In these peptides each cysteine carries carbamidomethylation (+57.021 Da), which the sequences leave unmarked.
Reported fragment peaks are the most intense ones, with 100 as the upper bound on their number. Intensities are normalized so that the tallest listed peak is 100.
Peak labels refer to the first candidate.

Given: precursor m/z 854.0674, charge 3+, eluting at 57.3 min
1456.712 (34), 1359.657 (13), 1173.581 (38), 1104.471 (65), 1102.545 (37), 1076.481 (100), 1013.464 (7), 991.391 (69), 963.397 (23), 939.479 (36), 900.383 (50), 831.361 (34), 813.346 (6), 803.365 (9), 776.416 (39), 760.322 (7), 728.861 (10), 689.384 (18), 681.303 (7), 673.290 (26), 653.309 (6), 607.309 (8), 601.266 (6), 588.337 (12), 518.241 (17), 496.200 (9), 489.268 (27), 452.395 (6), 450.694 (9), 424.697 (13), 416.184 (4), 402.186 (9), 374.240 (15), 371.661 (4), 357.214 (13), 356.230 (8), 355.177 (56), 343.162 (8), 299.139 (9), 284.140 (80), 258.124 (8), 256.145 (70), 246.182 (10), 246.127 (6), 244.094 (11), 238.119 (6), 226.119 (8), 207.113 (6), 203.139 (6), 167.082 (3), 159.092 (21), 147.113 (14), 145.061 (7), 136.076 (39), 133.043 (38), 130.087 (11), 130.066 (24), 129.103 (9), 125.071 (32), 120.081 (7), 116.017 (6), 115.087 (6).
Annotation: 1076.481 is a(11), 284.140 is int. PW, 256.145 is int. PW-CO, 991.391 is b(10), 1104.471 is b(11), 355.177 is int. PWA, 776.416 is y(7), 136.076 is immonium Y, 133.043 is immonium C(cam), 1173.581 is y(10), 1102.545 is y(9), 939.479 is y(8), 1456.712 is y(12), 831.361 is b(9), 489.268 is y(4), 673.290 is b(7), 963.397 is a(10), 159.092 is immonium W, 689.384 is y(6), 518.241 is int. PWAY, 374.240 is y(3), 147.113 is y(1), 1359.657 is y(11), 357.214 is y(3)-NH3, 588.337 is y(5), 130.087 is y(1)-NH3, 244.094 is int. DQ, 728.861 is y(12)++, 246.182 is y(2), 496.200 is b(10)++, 129.103 is y(1)-H2O, 803.365 is a(9), 356.230 is y(3)-H2O, 258.124 is int. WA, 343.162 is int. VDQ, 681.303 is int. PWAYY, 760.322 is b(8), 145.061 is b(2), 601.266 is b(12)++, 813.346 is b(9)-H2O, 416.184 is b(9)++, 371.661 is b(8)-H2O++
ID: SGAGREDSACIPWAYYSTVDQVK (very strong)
Modified residues: only the fixed ones; Molecular formula: C111H166N30O38S; Mass error: +4.0 ppm; Explained intensity: 82%; Bond coverage: 17 of 22; Source protein: Ceruloplasmin (CP, F6PQ46); Order not fixed by the main ion series: S1-G2, A3-D7

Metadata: Source species: Equus caballus. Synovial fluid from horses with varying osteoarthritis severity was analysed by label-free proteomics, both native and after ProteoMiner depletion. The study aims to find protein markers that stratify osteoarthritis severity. Sample conditions: material: synovial fluid; extract: ProteoMiner depleted. Digestion: trypsin. Instrument | Q Exactive.